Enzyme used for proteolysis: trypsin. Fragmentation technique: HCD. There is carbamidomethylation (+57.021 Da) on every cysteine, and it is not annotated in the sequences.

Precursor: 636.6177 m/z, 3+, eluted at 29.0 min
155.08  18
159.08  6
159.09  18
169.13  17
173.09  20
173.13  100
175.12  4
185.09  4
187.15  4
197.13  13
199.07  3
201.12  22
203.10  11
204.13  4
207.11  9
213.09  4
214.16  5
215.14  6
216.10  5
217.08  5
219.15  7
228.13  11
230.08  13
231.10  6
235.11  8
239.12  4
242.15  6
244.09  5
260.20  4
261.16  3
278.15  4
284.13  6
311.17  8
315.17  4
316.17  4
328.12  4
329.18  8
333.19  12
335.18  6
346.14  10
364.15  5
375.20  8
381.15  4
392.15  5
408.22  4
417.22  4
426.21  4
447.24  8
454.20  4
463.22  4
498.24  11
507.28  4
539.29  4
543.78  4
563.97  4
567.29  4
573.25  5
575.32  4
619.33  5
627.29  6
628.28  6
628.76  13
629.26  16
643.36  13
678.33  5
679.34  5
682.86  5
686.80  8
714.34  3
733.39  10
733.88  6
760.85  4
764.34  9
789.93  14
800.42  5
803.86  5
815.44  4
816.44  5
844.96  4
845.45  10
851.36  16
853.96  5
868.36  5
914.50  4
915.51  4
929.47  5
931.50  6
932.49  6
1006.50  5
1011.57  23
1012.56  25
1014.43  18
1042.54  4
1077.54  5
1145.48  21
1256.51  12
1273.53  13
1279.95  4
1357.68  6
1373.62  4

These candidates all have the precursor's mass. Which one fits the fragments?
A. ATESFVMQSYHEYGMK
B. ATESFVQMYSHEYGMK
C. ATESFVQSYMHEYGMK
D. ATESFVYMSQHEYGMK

Option B. How many b and y ions match? 11 for A, 14 for B, 12 for C and 10 for D.

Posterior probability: 99%
Fragment matches:
155.08,b2-H2O+
173.09,b2+
278.15,y2+
284.13,b3-H2O+
335.18,y3+
346.14,int(ESF-H2O)
364.15,int(ESF)
375.20,int(FVQ)
463.22,int(ESFV)
498.24,y4+
573.25,y9++
627.29,y5+
628.28,y10-H2O++
628.76,y10-NH3++
629.26,y10-NH3++ isotope
686.80,y11++
764.34,y6+
803.86,y13++
851.36,y7+
868.36,y14++
1014.43,y8+
1145.48,y9+
1256.51,y10-NH3+
1273.53,y10+
Apparently also in the isolation window: SLQLTNTHPVATPVNWK (3+, m/z 636.01): b2+ 201.12, b3+ 329.18, y2+ 333.19, y3+ 447.24, y5+ 643.36, y7+ 815.44, y9+ 1011.57